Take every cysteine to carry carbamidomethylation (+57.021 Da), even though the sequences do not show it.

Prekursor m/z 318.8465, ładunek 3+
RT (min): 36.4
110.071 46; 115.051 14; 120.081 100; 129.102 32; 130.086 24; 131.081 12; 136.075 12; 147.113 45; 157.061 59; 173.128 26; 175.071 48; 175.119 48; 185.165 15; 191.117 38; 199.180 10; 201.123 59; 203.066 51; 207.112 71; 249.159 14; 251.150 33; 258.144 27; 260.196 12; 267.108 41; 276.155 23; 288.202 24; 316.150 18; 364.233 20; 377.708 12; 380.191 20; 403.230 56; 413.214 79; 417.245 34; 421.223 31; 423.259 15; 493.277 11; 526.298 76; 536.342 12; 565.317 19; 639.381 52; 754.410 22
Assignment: LSDLLHEK
Conf.: 99%
Modifications: none; Chemical formula: C42H71N11O14; Cleavages seen: 7 of 7; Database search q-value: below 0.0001; Observed mass: 953.518 Da; Order taken from the database: none
Peak labels: 110.071 immonium H, 129.102 y1-H2O, 130.086 y1-NH3, 147.113 y1, 173.128 a2, 175.071 int SD-CO, 201.123 b2, 203.066 int SD, 207.112 y3^2+, 251.150 int LH, 258.144 y2-H2O, 267.108 int HE, 276.155 y2, 316.150 b3, 364.233 int LLH, 377.708 y6^2+, 380.191 int LHE, 413.214 y3, 421.223 y7^2+, 493.277 int LLHE, 526.298 y4, 639.381 y5, 754.410 y6

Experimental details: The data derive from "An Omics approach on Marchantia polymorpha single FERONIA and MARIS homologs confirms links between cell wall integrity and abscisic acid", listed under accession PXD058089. Derived from Marchantia polymorpha. Recorded for this sample: run type: fraction series; material: thallus with rhizoids; pooled conditions: Tak-1, Tak-2, Mpfer-1, Mpmri-1; extract: strong cation exchange fractionation; fraction: SCX fraction 8. Proteolysis was carried out with trypsin. MS instrument: Q Exactive Plus | fragmentation: HCD.